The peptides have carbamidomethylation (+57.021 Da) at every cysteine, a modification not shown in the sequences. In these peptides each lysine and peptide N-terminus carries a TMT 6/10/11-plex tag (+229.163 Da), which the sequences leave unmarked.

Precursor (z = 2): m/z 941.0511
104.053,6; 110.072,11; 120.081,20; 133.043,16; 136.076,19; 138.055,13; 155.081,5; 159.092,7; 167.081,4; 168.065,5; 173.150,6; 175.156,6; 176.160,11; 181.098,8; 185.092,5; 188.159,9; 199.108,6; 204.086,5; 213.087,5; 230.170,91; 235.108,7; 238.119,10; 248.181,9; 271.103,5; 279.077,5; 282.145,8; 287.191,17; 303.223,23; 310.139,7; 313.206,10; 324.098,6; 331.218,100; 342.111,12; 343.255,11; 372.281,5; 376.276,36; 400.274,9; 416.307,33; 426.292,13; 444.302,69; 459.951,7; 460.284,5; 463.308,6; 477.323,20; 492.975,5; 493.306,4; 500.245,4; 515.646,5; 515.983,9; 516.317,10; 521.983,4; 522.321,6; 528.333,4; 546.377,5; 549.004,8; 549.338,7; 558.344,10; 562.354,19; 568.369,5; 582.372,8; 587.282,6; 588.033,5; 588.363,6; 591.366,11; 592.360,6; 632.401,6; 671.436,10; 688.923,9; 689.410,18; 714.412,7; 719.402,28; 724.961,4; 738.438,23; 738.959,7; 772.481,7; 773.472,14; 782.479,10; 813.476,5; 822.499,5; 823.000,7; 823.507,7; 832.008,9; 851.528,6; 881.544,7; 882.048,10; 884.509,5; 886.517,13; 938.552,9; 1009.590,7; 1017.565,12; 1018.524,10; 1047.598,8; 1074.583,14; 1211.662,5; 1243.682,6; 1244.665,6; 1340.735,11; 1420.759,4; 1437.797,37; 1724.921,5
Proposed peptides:
#1 TIPPSFASIFNTK - very high
Modifications: only the fixed ones | Mass error: +3.4 ppm | Peptide ends: one end was not made by the enzyme | Residues the ladder does not order: S5-F6, S8-I9
Peaks accounted for: y1+ at 376.276, y2+ at 477.323, y3+ at 591.366, y4+ at 738.438, y6+ at 938.552, y7+ at 1009.590, y9+ at 1243.682, y10+ at 1340.735, y11+ at 1437.797, y11++ at 719.402, b1+ at 331.218, b2+ at 444.302, y11-NH3+ at 1420.759, b2-H2O+ at 426.292, a1+ at 303.223, a2+ at 416.307, internal PPS at 282.145, internal PPSFAS at 587.282, imm F at 120.081, cleaved tag at 230.170

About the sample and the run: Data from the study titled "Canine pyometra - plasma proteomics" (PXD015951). Organism of origin: Canis lupus familiaris. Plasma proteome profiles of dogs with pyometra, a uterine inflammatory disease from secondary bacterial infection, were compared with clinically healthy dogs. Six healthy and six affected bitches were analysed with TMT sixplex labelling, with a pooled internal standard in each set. Conditions of this sample: material: blood plasma. Digest: trypsin. For these measurements the instrument was Q Exactive Plus.